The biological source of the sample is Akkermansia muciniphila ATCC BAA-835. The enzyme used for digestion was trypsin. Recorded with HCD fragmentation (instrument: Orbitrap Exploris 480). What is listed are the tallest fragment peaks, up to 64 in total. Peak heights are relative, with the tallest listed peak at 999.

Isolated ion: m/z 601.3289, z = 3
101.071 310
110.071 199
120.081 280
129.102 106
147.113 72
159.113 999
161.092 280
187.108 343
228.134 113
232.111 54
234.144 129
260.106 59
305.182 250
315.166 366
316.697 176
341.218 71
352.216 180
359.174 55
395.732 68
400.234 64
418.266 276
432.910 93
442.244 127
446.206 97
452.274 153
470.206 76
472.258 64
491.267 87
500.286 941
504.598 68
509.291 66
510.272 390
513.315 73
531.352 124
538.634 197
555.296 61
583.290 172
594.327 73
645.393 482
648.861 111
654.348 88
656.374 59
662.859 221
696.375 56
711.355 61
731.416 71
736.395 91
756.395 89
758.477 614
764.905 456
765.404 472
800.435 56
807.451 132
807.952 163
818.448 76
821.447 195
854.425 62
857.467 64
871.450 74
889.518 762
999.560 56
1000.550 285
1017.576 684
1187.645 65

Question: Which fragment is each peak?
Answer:
161.09 → y2
871.45 → y8
400.23 → b3
513.32 → b4
731.42 → b6
818.45 → b7
1187.65 → b10
594.33 → b10++
662.86 → b11++
736.40 → b12++
764.91 → b13++
821.45 → b14++
854.43 → y8-NH3
800.44 → b7-H2O
654.35 → b11-NH3++
756.40 → b13-NH3++
101.07 → immonium Q
110.07 → immonium H
120.08 → immonium F
765.40 → b13++ isotope

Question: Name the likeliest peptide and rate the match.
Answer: RDKIFASIQQHFGIAA, probability 99%

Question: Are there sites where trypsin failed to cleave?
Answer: Cleavage was missed after R1 and K3, for a total of 2.

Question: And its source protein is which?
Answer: Uncharacterized protein (Amuc_1188, B2URC8), residues 59 to 74.

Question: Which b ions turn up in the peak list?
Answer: b3, b4, b6, b7, b10, b11, b12, b13 and b14.

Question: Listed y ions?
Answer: y2 and y8.